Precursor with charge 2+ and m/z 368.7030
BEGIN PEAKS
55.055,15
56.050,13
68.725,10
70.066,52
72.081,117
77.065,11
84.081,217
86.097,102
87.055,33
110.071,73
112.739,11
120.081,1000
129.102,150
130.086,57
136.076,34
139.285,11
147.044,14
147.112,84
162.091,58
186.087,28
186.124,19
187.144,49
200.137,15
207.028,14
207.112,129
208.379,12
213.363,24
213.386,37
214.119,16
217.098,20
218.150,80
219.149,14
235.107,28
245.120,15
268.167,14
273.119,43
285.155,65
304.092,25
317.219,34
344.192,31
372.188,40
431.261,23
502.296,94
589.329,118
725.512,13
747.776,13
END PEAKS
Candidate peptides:
1) FSANVAK - 99%
Chemical formula: C33H53N9O10; Monoisotopic mass: 735.3915 Da; Precursor mass error: -0.1 ppm; Measured neutral mass: 735.391 Da; Order not shown by the fragments: none
Peak assignments:
| m/z | ion |
|---|---|
| 72.081 | immonium V |
| 84.081 | immonium K-NH3 |
| 87.055 | immonium N |
| 120.081 | immonium F |
| 129.102 | y(1)-H2O+ |
| 130.086 | y(1)-NH3+ |
| 147.112 | y(1)+ |
| 186.087 | int(AN) |
| 186.124 | int(NV-CO) |
| 200.137 | y(2)-H2O+ |
| 207.112 | a(2)+ |
| 214.119 | int(NV) |
| 217.098 | b(2)-H2O+ |
| 218.150 | y(2)+ |
| 235.107 | b(2)+ |
| 273.119 | int(SAN) |
| 285.155 | int(ANV) |
| 317.219 | y(3)+ |
| 372.188 | int(SANV) |
| 431.261 | y(4)+ |
| 502.296 | y(5)+ |
| 589.329 | y(6)+ |

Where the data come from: Organism of origin: Maribacter sp. MAR_2009_72. The sample: strain: MAR_2009_72 (DSM 29384); material: cells; medium: HaHa_100V with 0.3 g/L casamino acids; treatment: galactose; dose: 2 g/L; time: harvest at OD600 0.25. Digested with trypsin. These are HCD spectra acquired on Q Exactive HF.